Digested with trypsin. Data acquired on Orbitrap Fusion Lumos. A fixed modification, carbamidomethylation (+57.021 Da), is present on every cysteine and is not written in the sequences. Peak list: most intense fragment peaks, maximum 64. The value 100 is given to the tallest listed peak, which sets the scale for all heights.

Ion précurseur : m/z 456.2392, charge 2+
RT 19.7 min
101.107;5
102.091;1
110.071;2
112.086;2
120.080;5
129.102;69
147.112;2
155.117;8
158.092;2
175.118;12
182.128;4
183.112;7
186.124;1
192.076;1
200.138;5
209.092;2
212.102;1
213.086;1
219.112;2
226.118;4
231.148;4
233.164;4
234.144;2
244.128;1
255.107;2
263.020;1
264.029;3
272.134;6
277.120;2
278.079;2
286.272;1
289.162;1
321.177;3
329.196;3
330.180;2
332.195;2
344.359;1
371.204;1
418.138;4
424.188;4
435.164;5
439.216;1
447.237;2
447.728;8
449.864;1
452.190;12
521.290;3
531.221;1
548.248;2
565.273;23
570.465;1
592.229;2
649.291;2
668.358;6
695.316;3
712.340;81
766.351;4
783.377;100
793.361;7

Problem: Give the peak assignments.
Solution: 175.118 y(1), 289.162 y(2), 452.190 y(3), 565.273 y(4), 712.340 y(5), 783.377 y(6), 200.138 b(2), 158.092 y(1)-NH3, 272.134 y(2)-NH3, 435.164 y(3)-NH3, 548.248 y(4)-NH3, 695.316 y(5)-NH3, 766.351 y(6)-NH3, 182.128 b(2)-H2O, 183.112 b(2)-NH3, 329.196 b(3)-H2O, 330.180 b(3)-NH3, 101.107 a(1), 447.237 prec-H2O(2+), 447.728 prec-NH3(2+), 219.112 internal AF, 277.120 internal IM(+31.99), 278.079 internal M(+31.99)N, 332.195 internal AFI, 424.188 internal FIM(+31.99), 112.086 imm. R-NH3, 120.080 imm. F

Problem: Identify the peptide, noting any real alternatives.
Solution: KAFIM(+31.99)NR
Est. probability: 0.90

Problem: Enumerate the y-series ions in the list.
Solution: y1, y2, y3, y4, y5 and y6.

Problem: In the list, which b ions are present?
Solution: b2.

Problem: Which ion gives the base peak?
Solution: The ion observed at m/z 783.377 is y(6). It represents the last 6 residues (AFIMNR), charge 1+.